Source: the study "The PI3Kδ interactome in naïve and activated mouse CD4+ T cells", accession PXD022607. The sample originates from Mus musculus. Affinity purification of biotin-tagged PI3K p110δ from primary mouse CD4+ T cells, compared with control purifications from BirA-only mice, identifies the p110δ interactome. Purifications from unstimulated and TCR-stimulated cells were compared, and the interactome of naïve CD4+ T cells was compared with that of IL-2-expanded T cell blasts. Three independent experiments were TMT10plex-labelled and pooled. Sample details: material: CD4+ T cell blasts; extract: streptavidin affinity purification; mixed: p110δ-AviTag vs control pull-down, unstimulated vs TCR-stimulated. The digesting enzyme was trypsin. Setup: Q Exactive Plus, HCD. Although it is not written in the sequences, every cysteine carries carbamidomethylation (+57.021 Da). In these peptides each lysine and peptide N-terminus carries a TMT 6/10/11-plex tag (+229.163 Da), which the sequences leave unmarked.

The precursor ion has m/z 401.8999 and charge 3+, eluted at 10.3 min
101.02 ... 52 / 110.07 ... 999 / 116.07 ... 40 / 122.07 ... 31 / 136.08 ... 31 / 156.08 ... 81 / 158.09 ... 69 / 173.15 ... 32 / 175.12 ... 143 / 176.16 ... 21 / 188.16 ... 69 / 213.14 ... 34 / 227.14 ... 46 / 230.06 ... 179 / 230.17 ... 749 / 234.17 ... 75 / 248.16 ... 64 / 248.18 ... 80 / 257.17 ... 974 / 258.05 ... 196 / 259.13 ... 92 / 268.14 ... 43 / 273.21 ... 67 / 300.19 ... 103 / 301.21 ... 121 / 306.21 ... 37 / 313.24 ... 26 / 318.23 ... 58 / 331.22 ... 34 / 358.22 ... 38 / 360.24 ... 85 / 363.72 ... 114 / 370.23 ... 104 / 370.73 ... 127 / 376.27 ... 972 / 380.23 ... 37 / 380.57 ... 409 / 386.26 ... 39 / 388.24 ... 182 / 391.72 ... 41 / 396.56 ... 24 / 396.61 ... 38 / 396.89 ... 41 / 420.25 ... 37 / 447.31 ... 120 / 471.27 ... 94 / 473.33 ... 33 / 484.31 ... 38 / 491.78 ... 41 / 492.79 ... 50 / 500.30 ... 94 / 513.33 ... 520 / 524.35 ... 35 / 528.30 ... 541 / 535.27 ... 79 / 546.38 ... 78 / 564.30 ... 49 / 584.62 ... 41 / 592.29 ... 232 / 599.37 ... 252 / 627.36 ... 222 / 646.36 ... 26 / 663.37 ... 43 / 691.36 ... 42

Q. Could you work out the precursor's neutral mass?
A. 1202.678 Da, i.e. (m/z − 1.00728) × 3.

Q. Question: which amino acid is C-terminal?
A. Residue: lysine (K).

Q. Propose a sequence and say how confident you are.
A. ASM(ox)GVHK
How sure: firm

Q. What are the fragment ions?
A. Imm-H at 110.07, y2++ at 257.17, y1 at 376.27, intact tag at 230.17, b4-CH4SO at 528.30, y2 at 513.33, parent-CH4SO+++ at 380.57, b4 at 592.29, b5-CH4SO at 627.36, b2 at 388.24, b1 at 301.21, b2-H2O at 370.23, b3-CH4SO at 471.27, a2 at 360.24, b3 at 535.27, a1 at 273.21, a4 at 564.30, a5 at 663.37, b5 at 691.36

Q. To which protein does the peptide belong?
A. Protein FAM91A1 (Fam91a1, Q3UVG3), residues 632 to 638.